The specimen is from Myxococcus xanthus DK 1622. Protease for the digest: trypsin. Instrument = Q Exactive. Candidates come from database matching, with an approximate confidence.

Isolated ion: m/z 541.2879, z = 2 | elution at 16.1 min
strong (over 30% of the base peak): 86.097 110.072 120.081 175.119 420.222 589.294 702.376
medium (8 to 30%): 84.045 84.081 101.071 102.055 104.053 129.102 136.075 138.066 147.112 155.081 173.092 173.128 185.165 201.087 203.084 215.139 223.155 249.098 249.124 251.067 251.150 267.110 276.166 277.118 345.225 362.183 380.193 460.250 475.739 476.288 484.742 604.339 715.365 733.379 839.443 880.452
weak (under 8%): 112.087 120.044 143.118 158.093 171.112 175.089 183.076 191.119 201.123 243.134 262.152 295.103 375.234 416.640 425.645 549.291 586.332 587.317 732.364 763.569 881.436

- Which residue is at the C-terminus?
  That is arginine (R).

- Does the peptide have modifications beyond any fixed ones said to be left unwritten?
  No modification to report.

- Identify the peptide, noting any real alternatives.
  LEHLEDAVR, probability 99%

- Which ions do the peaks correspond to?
  84.045 = immonium E-H2O | 86.097 = immonium L/I | 102.055 = immonium E | 110.072 = immonium H | 112.087 = immonium R-NH3 | 143.118 = internal AV-CO | 158.093 = y1-NH3 | 171.112 = internal AV | 175.119 = y1 | 215.139 = a2 | 223.155 = internal HL-CO | 243.134 = b2 | 249.098 = internal EH-H2O | 251.150 = internal HL | 267.110 = internal EH | 345.225 = y3 | 362.183 = b3-H2O | 380.193 = b3 | 420.222 = y7++ | 460.250 = y4 | 475.739 = y8-H2O++ | 484.742 = y8++ | 589.294 = y5 | 702.376 = y6 | 839.443 = y7

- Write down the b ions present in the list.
  b2 and b3.

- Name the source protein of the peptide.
  Oxidoreductase, aldo/keto reductase family (MXAN_4003, Q1D590), residues 292 to 300.

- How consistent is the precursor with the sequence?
  Against the calculated m/z of 541.2855, the error is +4.5 ppm.